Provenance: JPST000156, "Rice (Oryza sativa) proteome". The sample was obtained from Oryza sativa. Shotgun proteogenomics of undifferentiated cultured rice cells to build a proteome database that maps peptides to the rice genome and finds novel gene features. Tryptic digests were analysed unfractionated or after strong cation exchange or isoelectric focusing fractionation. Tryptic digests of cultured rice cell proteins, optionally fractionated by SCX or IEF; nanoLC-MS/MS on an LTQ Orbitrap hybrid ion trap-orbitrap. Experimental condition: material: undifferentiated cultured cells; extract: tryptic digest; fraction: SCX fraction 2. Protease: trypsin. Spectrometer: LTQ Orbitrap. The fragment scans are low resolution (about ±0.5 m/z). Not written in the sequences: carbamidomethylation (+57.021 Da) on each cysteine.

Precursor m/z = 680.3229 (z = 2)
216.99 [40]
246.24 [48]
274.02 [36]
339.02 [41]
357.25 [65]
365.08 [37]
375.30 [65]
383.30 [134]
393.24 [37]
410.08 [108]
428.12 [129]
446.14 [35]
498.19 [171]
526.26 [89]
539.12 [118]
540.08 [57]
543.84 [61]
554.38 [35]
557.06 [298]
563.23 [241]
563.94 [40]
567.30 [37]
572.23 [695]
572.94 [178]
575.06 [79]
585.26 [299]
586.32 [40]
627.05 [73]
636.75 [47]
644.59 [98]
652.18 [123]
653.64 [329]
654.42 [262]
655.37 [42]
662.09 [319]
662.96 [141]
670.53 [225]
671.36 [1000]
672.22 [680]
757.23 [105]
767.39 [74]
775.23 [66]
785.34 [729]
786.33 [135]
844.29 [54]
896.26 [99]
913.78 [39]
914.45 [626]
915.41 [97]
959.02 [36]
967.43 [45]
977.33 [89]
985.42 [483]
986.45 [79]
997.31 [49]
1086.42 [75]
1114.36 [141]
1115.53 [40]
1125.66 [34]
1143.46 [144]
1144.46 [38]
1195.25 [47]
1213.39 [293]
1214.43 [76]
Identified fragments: 246.24 = y2+; 383.30 = y3+; 498.19 = y4+; 585.26 = y5+; 672.22 = y6+; 785.34 = y7+; 393.24 = y7++; 914.45 = y8+; 985.42 = y9+; 543.84 = y10++; 1143.46 = y11+; 572.23 = y11++; 636.75 = y12++; 216.99 = b2+; 274.02 = b3+; 446.14 = b5+; 575.06 = b6+; 775.23 = b8+; 977.33 = b10+; 1114.36 = b11+; 1213.39 = b12+; 365.08 = y3-H2O+; 567.30 = y5-H2O+; 767.39 = y7-H2O+; 967.43 = y9-H2O+; 563.23 = y11-H2O++; 428.12 = b5-H2O+; 557.06 = b6-H2O+; 757.23 = b8-H2O+; 844.29 = b9-H2O+; 671.36 = prec-H2O++; 586.32 = y5+ isotope; 786.33 = y7+ isotope; 915.41 = y8+ isotope; 986.45 = y9+ isotope; 1115.53 = b11+ isotope; 1144.46 = y11+ isotope; 1214.43 = b12+ isotope
Call: SEGTAELSSDHVK, 99%
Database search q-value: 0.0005
Observed mass: 1358.631 Da